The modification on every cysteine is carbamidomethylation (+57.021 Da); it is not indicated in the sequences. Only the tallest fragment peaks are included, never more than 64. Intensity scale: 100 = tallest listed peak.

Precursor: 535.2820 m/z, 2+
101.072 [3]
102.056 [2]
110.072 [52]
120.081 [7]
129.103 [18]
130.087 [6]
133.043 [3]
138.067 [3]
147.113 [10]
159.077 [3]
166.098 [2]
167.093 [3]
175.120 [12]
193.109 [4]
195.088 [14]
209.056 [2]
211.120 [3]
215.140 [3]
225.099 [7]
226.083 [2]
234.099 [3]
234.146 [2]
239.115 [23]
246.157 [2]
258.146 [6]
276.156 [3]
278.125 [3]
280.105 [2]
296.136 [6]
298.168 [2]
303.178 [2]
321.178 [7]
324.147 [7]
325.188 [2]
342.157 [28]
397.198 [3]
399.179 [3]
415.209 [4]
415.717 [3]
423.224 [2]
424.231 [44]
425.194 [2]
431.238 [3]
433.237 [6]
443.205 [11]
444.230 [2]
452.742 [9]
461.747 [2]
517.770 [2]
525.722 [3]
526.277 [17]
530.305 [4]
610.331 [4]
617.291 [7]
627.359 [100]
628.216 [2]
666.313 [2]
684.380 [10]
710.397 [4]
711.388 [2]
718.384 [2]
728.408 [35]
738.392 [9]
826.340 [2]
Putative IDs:
* FGHTPVQQR [0.99]
Modified residues: none | Elemental formula: C47H72N16O13 | Backbone bonds with an ion: 8 of 8 | Observed mass: 1068.549 Da | Residues the ladder does not order: none
Matched peaks:
101.072 [3] (immonium Q)
102.056 [2] (?)
110.072 [52] (immonium H)
120.081 [7] (immonium F)
129.103 [18] (?)
130.087 [6] (?)
133.043 [3] (?)
138.067 [3] (?)
147.113 [10] (?)
159.077 [3] (?)
166.098 [2] (?)
167.093 [3] (int GH-CO)
175.120 [12] (y1)
193.109 [4] (?)
195.088 [14] (int GH)
209.056 [2] (?)
211.120 [3] (int HT-CO)
215.140 [3] (?)
225.099 [7] (?)
226.083 [2] (?)
234.099 [3] (?)
234.146 [2] (?)
239.115 [23] (int HT)
246.157 [2] (?)
258.146 [6] (?)
276.156 [3] (?)
278.125 [3] (int GHT-H2O)
280.105 [2] (?)
296.136 [6] (int GHT)
298.168 [2] (?)
303.178 [2] (y2)
321.178 [7] (?)
324.147 [7] (b3-H2O)
325.188 [2] (int PVQ)
342.157 [28] (b3)
397.198 [3] (?)
399.179 [3] (?)
415.209 [4] (a4)
415.717 [3] (?)
423.224 [2] (?)
424.231 [44] (y7-H2O++)
425.194 [2] (b4-H2O)
431.238 [3] (y3)
433.237 [6] (y7++)
443.205 [11] (b4)
444.230 [2] (?)
452.742 [9] (y8-H2O++)
461.747 [2] (y8++)
517.770 [2] (?)
525.722 [3] (?)
526.277 [17] (precursor-H2O++)
530.305 [4] (y4)
610.331 [4] (y5-NH3)
617.291 [7] (?)
627.359 [100] (y5)
628.216 [2] (?)
666.313 [2] (?)
684.380 [10] (?)
710.397 [4] (y6-H2O)
711.388 [2] (?)
718.384 [2] (?)
728.408 [35] (y6)
738.392 [9] (?)
826.340 [2] (?)

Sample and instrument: Peptides were produced with trypsin as the protease. These spectra were measured on Q Exactive HF-X.